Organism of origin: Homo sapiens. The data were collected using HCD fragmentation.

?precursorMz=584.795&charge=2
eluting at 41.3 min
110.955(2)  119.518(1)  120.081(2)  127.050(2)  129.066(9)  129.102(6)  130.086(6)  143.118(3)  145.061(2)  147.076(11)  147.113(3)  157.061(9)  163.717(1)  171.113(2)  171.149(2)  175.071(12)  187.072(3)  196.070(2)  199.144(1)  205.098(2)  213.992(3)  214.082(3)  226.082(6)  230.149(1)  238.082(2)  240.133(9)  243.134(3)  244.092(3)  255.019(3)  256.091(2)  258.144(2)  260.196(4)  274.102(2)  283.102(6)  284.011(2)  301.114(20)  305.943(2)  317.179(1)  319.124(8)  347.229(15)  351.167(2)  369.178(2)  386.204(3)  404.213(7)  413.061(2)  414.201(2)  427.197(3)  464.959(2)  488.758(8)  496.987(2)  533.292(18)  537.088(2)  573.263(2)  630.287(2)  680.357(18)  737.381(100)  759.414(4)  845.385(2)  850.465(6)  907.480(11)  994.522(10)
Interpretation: SSSGIGFGESLK [very strong]
Elemental formula: C50H81N13O19
Theoretical neutral mass: 1167.5772 Da
Share of listed intensity explained: 78%
Backbone bonds with an ion: 9 of 11
Species: Homo sapiens
Annotated peaks:
y7 737.381
b4-H2O 301.114
y6 680.357
y5 533.292
y3 347.229
b2 175.071
y9 907.480
a2 147.076
y10 994.522
internal SGI-H2O 240.133
b2-H2O 157.061
y10-H2O^2+ 488.758
b4 319.124
y1-H2O 129.102
y1-NH3 130.086
y8 850.465
y2 260.196
y1 147.113
b3-H2O 244.092
internal GE 187.072
internal GI-CO 143.118
b5-H2O 414.201
internal SGI 258.144
internal GES 274.102
internal SG 145.061
imm. F 120.081
internal GI 171.113
internal GES-H2O 256.091
internal SG-H2O 127.050
internal GF 205.098